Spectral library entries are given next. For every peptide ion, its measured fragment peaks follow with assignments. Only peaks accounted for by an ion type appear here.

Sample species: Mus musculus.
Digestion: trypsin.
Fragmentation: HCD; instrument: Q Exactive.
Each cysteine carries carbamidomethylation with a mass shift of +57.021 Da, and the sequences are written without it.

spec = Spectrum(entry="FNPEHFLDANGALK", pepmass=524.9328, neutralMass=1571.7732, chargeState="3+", peaks=[(110.072, 2073, "immonium H"), (120.081, 10000, "immonium F"), (129.103, 3179, "y1-H2O"), (130.087, 825, "y1-NH3"), (147.113, 1465, "y1"), (157.134, 417, "AL-CO internal"), (185.129, 809, "AL internal"), (187.072, 767, "DA internal"), (199.108, 1088, "PE-CO internal"), (227.103, 1663, "PE internal"), (234.124, 406, "a2"), (260.197, 711, "y2"), (262.119, 1603, "b2"), (267.109, 393, "EH internal"), (285.135, 423, "HF internal"), (364.162, 864, "PEH internal"), (388.257, 520, "y4"), (502.301, 374, "y5"), (543.292, 2079, "y10^2"), (573.336, 984, "y6"), (656.337, 2095, "y12^2"), (688.365, 1267, "y7"), (713.359, 505, "y13^2"), (739.339, 352, "PEHFLD internal"), (801.449, 1340, "y8"), (948.517, 1533, "y9"), (1085.573, 399, "y10")])
Assignment confidence: 0.99

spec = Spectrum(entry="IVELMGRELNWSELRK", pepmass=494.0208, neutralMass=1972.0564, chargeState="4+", peaks=[(147.113, 1683, "y1"), (159.092, 5059, "immonium W"), (185.165, 10000, "a2"), (201.124, 7944, "VE-CO internal"), (213.160, 2274, "b2"), (229.119, 3772, "VE internal"), (316.690, 580, "y5^2"), (342.204, 749, "b3"), (416.298, 3772, "y3"), (544.633, 753, "y13^3"), (545.342, 1688, "y4"), (620.667, 657, "y15^3"), (632.374, 4873, "y5"), (685.864, 1251, "y11-NH3^2"), (694.375, 2939, "y11^2"), (751.382, 775, "y12-NH3^2"), (759.899, 8418, "y12^2"), (807.923, 1283, "y13-NH3^2"), (816.437, 6421, "y13^2"), (880.960, 2010, "y14^2")])
Assignment confidence: 0.99

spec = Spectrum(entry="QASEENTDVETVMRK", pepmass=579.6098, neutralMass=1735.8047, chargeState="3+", peaks=[(129.103, 10000, "y1-H2O"), (130.087, 4043, "y1-NH3"), (147.113, 7266, "y1"), (172.109, 2809, "a2"), (182.093, 2093, "b2-H2O"), (183.077, 1801, "b2-NH3"), (200.104, 1040, "b2"), (382.212, 1046, "y6^2"), (431.747, 1845, "y7^2"), (434.256, 3065, "y3"), (528.204, 971, "b5-NH3"), (533.327, 3912, "y4"), (539.783, 1917, "y9^2"), (573.606, 5349, "precursor-H2O^3"), (596.802, 3934, "y10^2"), (634.373, 7490, "y5"), (652.321, 5464, "y11-H2O^2"), (661.326, 5691, "y11^2"), (716.848, 2631, "y12-H2O^2"), (725.850, 1724, "y12^2"), (763.412, 8688, "y6"), (769.361, 4126, "y13^2"), (857.331, 5310, "b8-H2O"), (862.477, 4449, "y7"), (875.340, 1689, "b8"), (977.519, 2801, "y8"), (1078.554, 1003, "y9")])
Assignment confidence: 0.99

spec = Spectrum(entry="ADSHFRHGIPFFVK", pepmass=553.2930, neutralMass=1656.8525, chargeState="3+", peaks=[(120.081, 7430, "immonium F"), (129.103, 7685, "y1-H2O"), (130.087, 6518, "y1-NH3"), (147.113, 10000, "y1"), (187.072, 1542, "b2"), (246.182, 1177, "y2"), (392.197, 1731, "PFF internal"), (415.234, 1550, "GIPF internal"), (454.711, 2744, "b8^2"), (491.270, 2889, "y12^3"), (511.254, 2685, "b9^2"), (633.313, 4402, "b11^2"), (637.371, 3028, "y5"), (706.854, 1367, "b12^2"), (707.357, 1770, "b12^2 M+1"), (736.403, 1384, "y12^2"), (1021.497, 2170, "b9")])
Assignment confidence: 0.99

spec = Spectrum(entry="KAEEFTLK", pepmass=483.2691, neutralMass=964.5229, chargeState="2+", peaks=[(84.045, 311, "immonium E-H2O"), (84.082, 10000, "immonium K-NH3"), (86.097, 5288, "immonium L/I"), (101.108, 296, "a1"), (102.056, 260, "immonium E"), (120.081, 784, "immonium F"), (129.103, 7451, "y1-H2O"), (130.087, 2456, "y1-NH3"), (147.113, 4722, "y1"), (182.129, 363, "b2-H2O"), (183.113, 2341, "b2-NH3"), (200.140, 1803, "b2"), (260.197, 694, "y2"), (474.756, 3125, "precursor-NH3^2"), (508.314, 581, "y4"), (688.336, 215, "b6-H2O"), (706.347, 292, "b6"), (766.399, 249, "y6"), (819.432, 332, "b7"), (837.442, 1345, "y7")])
Assignment confidence: 0.98